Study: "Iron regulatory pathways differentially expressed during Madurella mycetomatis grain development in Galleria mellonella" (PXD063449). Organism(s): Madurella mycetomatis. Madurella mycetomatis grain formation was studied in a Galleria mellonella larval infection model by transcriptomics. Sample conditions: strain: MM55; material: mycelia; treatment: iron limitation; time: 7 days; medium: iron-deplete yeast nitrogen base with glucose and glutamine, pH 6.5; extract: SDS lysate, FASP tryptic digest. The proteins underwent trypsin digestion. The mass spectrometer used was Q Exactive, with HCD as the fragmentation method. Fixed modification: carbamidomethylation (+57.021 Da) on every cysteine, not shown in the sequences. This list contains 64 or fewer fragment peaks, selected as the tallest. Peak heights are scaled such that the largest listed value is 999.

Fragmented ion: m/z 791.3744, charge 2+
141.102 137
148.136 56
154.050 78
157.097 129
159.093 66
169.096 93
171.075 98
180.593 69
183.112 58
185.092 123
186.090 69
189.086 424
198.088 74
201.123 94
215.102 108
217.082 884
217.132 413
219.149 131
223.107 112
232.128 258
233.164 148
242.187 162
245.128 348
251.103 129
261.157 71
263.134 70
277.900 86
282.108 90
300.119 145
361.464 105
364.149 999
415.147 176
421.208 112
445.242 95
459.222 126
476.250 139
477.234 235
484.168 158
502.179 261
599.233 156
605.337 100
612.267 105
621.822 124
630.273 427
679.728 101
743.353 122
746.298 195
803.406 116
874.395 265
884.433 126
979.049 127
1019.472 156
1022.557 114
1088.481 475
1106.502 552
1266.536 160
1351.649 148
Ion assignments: 157.097 = int(PS-CO); 185.092 = int(PS); 189.086 = a2; 215.102 = y2-NH3; 217.082 = b2; 217.132 = int(PF-CO); 232.128 = y2; 233.164 = int(FL-CO); 242.187 = int(LK); 245.128 = int(PF); 261.157 = int(FL); 282.108 = int(PSD-H2O); 300.119 = int(PSD); 364.149 = b3; 415.147 = int(PSDD); 459.222 = b4-H2O; 476.250 = y4; 477.234 = b4; 502.179 = int(PSDDS); 599.233 = int(PSDDSP); 605.337 = b5; 1019.472 = b9; 1088.481 = b10-H2O; 1106.502 = b10
Candidates, best first:
#1 SEFLKPSDDSPFVN | 0.99
PTMs: none; Monoisotopic mass: 1580.7359 Da; Precursor mass error: -1.0 ppm; Matched intensity: 62%; Bonds covered: 7 of 13; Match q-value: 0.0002; Species: Madurella mycetomatis; Observed mass: 1580.734 Da